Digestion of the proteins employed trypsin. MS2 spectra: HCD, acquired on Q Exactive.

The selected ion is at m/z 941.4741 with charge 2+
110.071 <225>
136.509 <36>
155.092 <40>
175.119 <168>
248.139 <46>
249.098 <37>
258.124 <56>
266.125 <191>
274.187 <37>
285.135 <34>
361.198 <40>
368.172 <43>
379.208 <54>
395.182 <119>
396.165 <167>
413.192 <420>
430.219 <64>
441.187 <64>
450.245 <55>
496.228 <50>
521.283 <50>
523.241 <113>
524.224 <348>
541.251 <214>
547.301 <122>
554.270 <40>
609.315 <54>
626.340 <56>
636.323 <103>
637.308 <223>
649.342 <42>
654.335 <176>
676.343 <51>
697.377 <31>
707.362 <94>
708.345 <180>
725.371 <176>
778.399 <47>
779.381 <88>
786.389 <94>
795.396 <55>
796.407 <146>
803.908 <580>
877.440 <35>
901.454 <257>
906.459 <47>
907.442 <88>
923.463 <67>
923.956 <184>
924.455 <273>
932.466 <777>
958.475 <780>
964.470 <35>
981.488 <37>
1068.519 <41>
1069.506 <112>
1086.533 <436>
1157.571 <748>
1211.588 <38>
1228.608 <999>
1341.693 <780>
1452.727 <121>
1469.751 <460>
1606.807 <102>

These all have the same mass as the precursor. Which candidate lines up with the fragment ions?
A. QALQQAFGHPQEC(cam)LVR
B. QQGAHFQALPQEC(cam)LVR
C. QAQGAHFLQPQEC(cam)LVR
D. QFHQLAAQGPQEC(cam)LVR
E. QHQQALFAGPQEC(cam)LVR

Choose D, QFHQLAAQGPQEC(cam)LVR. Series b and y, matched ions: 7 for A, 7 for B, 7 for C, 20 for D and 10 for E.

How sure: near certain
Ions assigned:
mz,ion
175.12,y1
274.19,y2
547.30,y4
676.34,y5
901.45,y7
958.48,y8
1086.53,y9
1157.57,y10
1228.61,y11
1341.69,y12
1469.75,y13
1606.81,y14
803.91,y14++
877.44,y15++
413.19,b3
541.25,b4
654.34,b5
725.37,b6
796.41,b7
981.49,b9
786.39,y6-H2O
1068.52,y9-H2O
1069.51,y9-NH3
1211.59,y11-NH3
1452.73,y13-NH3
795.40,y14-NH3++
258.12,b2-H2O
395.18,b3-H2O
396.17,b3-NH3
523.24,b4-H2O
524.22,b4-NH3
636.32,b5-H2O
637.31,b5-NH3
707.36,b6-H2O
708.35,b6-NH3
778.40,b7-H2O
779.38,b7-NH3
906.46,b8-H2O
907.44,b8-NH3
964.47,b9-NH3
248.14,a2
626.34,a5
697.38,a6
932.47,precursor-H2O++
266.13,internal HQ
285.14,internal FH
379.21,internal HQL
450.25,internal HQLA
110.07,imm(H)